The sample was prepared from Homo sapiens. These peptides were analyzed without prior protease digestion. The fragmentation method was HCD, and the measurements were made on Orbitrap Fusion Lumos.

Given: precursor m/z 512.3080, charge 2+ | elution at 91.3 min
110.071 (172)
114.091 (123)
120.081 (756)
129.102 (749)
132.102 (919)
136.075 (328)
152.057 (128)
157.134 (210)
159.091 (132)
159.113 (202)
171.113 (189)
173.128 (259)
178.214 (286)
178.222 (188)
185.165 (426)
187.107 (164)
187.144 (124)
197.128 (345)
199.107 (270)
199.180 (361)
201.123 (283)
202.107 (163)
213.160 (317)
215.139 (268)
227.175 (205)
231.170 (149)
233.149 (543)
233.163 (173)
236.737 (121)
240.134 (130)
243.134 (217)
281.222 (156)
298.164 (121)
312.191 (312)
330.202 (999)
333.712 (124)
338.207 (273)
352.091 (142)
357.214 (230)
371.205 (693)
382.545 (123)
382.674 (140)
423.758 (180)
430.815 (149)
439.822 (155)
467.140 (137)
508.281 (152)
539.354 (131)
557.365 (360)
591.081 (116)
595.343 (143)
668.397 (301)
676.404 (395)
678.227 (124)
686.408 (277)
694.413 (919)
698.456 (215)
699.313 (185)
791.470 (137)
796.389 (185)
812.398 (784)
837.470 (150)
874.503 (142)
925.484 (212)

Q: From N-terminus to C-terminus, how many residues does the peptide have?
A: Length: 9 residues.

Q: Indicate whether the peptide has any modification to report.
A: Yes, it bears cyclisation to pyroglutamate on the N-terminus.

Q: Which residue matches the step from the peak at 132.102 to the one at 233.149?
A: Subtraction gives 101.047, which matches the residue mass of threonine (T) (101.048).

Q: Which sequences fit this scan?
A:
#1 [Gln->pyro-Glu]-QLLEKVPTL: 99%

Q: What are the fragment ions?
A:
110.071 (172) [n/a]
114.091 (123) [y1-H2O]
120.081 (756) [n/a]
129.102 (749) [n/a]
132.102 (919) [y1]
136.075 (328) [n/a]
152.057 (128) [n/a]
157.134 (210) [n/a]
159.091 (132) [n/a]
159.113 (202) [n/a]
171.113 (189) [n/a]
173.128 (259) [n/a]
178.214 (286) [n/a]
178.222 (188) [n/a]
185.165 (426) [n/a]
187.107 (164) [n/a]
187.144 (124) [n/a]
197.128 (345) [a2]
199.107 (270) [n/a]
199.180 (361) [n/a]
201.123 (283) [n/a]
202.107 (163) [n/a]
213.160 (317) [n/a]
215.139 (268) [y2-H2O]
227.175 (205) [n/a]
231.170 (149) [n/a]
233.149 (543) [y2]
233.163 (173) [n/a]
236.737 (121) [n/a]
240.134 (130) [n/a]
243.134 (217) [n/a]
281.222 (156) [n/a]
298.164 (121) [n/a]
312.191 (312) [y3-H2O]
330.202 (999) [y3]
333.712 (124) [n/a]
338.207 (273) [b3]
352.091 (142) [n/a]
357.214 (230) [internal EKV]
371.205 (693) [n/a]
382.545 (123) [n/a]
382.674 (140) [n/a]
423.758 (180) [n/a]
430.815 (149) [n/a]
439.822 (155) [n/a]
467.140 (137) [n/a]
508.281 (152) [n/a]
539.354 (131) [y5-H2O]
557.365 (360) [y5]
591.081 (116) [n/a]
595.343 (143) [b5]
668.397 (301) [y6-H2O]
676.404 (395) [b6-H2O]
678.227 (124) [n/a]
686.408 (277) [y6]
694.413 (919) [b6]
698.456 (215) [n/a]
699.313 (185) [n/a]
791.470 (137) [b7]
796.389 (185) [n/a]
812.398 (784) [n/a]
837.470 (150) [n/a]
874.503 (142) [b8-H2O]
925.484 (212) [n/a]

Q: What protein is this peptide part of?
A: Protein phosphatase 1 regulatory inhibitor subunit 16B (PPP1R16B, Q96T49), residues 12 to 20.

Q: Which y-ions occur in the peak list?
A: y1, y2, y3, y5 and y6.

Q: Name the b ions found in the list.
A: b3, b5, b6 and b7.